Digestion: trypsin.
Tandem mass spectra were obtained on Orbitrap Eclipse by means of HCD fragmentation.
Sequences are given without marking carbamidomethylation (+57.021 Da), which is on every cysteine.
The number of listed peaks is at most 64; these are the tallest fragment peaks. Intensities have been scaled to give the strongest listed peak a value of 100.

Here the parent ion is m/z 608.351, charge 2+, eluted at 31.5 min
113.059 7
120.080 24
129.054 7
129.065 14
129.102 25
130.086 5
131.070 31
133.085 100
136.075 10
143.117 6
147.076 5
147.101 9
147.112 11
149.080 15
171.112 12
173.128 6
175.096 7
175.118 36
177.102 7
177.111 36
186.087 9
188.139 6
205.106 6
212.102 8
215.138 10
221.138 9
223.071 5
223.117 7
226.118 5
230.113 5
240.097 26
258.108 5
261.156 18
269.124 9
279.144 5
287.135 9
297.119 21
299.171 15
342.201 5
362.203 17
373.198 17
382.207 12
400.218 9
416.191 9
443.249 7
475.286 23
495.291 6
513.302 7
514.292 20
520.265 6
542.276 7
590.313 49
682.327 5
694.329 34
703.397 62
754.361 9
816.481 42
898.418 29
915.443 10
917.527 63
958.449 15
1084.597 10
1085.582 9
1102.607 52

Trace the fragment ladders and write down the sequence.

Precursor: m/z 608.351; charge: 2+; neutral mass: 1214.687 Da.

y ions read from the C-terminal end; the starting point is water plus a proton (19.018):
y1 147.112: +128.094 = K
y2 261.156: +114.044 = N
y3 362.203: +101.047 = T
y4 475.286: +113.083 = L/I
y5 590.313: +115.027 = D
y6 703.397: +113.084 = L/I
y7 816.481: +113.084 = L/I
y8 917.527: +101.046 = T
y10 1102.607: +185.080 = a gap that may be A + N, or G + Q (this step gives no order)
End of the y ladder to MH+: 113.09 = L/I

The b series is read from the N-terminus and starts from a proton (1.007):
b2 171.112: +170.105 = a gap that may be A + V, or G + L/I (this step gives no order)
b3 299.171: +128.059 = Q
b4 400.218: +101.047 = T
b5 513.302: +113.084 = L/I

b 171.112 plus y 1102.607 differs from the neutral mass plus two protons by 57.02 = G

The spectrum is assigned to IGQTLIDLTNK, calculated mass 1214.687 Da. The steps do not tell L from I, so the letters chosen there are not shown by the ladders.

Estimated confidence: firm
Peak annotations:
y8 917.527
y6 703.397
y10 1102.607
y5 590.313
y7 816.481
y1-H2O 129.102
y4 475.286
y9-H2O^2 514.292
y2 261.156
y3 362.203
b3 299.171
b2 171.112
b4-H2O 382.207
y1 147.112
internal TL 215.138
y10-H2O 1084.597
internal GQ 186.087
internal GQT-H2O 269.124
internal GQT 287.135
y10-NH3 1085.582
b4 400.218
internal QT-H2O 212.102
b5 513.302
internal TLID 443.249
b5-H2O 495.291
a2 143.117
internal QT 230.113
y1-NH3 130.086
internal LID 342.201